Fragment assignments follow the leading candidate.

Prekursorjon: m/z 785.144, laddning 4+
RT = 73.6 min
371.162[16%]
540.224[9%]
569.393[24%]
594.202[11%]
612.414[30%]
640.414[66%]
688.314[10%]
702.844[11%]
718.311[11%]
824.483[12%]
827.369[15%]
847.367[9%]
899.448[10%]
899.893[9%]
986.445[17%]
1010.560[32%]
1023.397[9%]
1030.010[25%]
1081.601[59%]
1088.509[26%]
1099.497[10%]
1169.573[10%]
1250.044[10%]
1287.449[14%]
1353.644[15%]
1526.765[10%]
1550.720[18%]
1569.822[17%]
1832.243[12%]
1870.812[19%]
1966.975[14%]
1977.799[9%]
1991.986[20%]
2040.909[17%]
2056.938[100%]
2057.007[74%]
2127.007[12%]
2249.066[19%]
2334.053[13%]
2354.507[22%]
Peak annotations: nothing assigned
Best candidate: no confident match

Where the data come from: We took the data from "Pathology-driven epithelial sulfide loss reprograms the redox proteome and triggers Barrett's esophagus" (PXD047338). Sample origin: Homo sapiens. Experimental condition: material: esophageal biopsy. Protein digestion was performed with trypsin. Acquisition was done on timsTOF Pro 2.